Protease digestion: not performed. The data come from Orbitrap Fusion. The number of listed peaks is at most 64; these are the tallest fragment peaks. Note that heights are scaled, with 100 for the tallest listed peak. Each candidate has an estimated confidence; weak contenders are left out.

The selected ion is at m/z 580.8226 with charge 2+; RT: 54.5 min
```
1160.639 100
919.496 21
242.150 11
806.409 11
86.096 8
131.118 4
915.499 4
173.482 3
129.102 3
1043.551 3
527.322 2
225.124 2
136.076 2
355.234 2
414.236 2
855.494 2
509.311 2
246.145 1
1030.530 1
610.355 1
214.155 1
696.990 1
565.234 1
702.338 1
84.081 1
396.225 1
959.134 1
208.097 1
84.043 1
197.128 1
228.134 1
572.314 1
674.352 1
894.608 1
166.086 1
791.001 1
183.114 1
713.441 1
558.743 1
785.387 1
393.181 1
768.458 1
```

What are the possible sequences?
- LQIGDKIM[+15.9949]QV 0.99

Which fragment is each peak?
1160.639 is parent | 919.496 is y8 | 242.150 is b2 | 806.409 is y7 | 86.096 is imm L/I | 915.499 is b8 | 1043.551 is b9 | 225.124 is b2-NH3 | 355.234 is b3 | 414.236 is int(IGDK) | 855.494 is y8-CH4SO | 246.145 is y2 | 1030.530 is y9-NH3 | 214.155 is a2 | 84.081 is imm K-NH3 | 84.043 is imm Q-NH3 | 228.134 is y2-H2O | 393.181 is y3 | 768.458 is b7

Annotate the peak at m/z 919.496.
The peak at m/z 919.496 comes from y8, that is, the last 8 residues (IGDKIMQV), charge 1+.

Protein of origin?
Tax1-binding protein 3 (TAX1BP3, O14907), residues 71 to 80.